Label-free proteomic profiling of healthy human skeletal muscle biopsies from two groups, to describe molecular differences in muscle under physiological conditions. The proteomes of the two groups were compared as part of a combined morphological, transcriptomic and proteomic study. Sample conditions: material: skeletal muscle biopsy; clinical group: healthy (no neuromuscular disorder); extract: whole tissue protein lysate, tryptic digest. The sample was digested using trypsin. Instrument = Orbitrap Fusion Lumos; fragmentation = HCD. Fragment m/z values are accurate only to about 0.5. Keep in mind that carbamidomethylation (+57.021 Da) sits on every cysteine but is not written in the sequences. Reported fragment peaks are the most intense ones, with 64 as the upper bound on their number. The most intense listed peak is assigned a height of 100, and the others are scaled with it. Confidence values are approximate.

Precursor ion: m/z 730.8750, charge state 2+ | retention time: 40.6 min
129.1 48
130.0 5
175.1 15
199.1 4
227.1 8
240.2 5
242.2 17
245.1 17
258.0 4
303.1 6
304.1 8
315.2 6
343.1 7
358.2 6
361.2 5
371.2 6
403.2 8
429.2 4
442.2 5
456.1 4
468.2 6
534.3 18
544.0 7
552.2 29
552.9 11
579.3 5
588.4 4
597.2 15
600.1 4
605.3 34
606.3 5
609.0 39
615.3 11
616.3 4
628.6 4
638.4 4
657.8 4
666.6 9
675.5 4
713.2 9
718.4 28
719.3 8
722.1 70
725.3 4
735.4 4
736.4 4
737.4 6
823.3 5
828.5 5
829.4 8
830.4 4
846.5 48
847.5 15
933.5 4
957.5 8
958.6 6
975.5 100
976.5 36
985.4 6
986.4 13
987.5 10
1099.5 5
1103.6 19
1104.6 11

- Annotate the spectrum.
  y1 +R (175.1), y2 +E (304.1), y3 +V (403.2), y4 +M (534.3), y5 +A (605.3), y6 +L (718.4), y7 +Q (846.5), y8 +E (975.5), y9 +K (1103.6), y9^2+ (552.2), y10^2+ +L (609.0), y11^2+ +D (666.6), b2 +ED (245.1), b3 +L (358.2), b5 +KE (615.3), y7-NH3 (829.4), y8-H2O (957.5), b2-H2O (227.1), b4-H2O (468.2), b5-H2O (597.2), b6-H2O (725.3), precursor-H2O^2+ (722.1), y5 isotope (606.3), b5 isotope (616.3), y6 isotope (719.3), y7-NH3 isotope (830.4), y7 isotope (847.5), y8-H2O isotope (958.6), y8 isotope (976.5), y9 isotope (1104.6)

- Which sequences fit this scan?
  #1 EDLKEQLAMVER (confidence 99%)

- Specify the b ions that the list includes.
  b2, b3 and b5.

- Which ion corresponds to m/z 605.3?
  Ion: y5. m/z: 605.3. Corresponds to the last 5 residues (AMVER), charge 1+.

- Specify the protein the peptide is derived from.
  Myosin-2 (MYH2, Q9UKX2), residues 1671 to 1682 (other genes whose proteins hold it: 1).